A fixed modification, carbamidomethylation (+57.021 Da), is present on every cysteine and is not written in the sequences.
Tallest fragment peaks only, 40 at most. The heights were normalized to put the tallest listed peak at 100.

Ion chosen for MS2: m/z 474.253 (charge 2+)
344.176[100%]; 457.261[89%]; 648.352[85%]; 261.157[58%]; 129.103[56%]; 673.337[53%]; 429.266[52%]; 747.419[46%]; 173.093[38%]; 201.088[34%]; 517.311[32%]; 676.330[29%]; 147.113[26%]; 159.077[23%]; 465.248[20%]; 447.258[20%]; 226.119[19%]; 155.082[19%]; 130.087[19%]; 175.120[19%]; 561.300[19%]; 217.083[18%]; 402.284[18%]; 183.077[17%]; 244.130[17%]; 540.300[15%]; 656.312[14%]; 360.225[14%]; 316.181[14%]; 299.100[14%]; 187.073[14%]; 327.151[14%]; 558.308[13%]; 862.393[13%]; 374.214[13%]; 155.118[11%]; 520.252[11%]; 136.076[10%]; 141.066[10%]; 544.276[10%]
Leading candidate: EAVMDRVK
Probability: 0.99
Elemental formula: C39H70N12O13S | Calculated mass: 946.4906 Da | Matched intensity: 36% | Cleavages seen: 5 of 7 | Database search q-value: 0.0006 | Source protein: Laminin subunit alpha-3 (LAMA3, Q16787) | Organism: Homo sapiens
Peak identities: 129.103 = y1-H2O; 130.087 = y1-NH3; 147.113 = y1; 173.093 = a2; 183.077 = b2-H2O; 201.088 = b2; 374.214 = y6++; 402.284 = y3; 465.248 = parent-H2O++; 517.311 = y4; 648.352 = y5; 747.419 = y6

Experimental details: The specimen is from Homo sapiens. Conditions of this sample: material: integrin adhesion complexes from keratinocytes; time: 72 h culture; extract: DTBP-crosslinked integrin adhesion complex isolation, in-gel trypsin digestion. Proteolysis: trypsin. Tandem mass spectra were obtained on Q Exactive HF.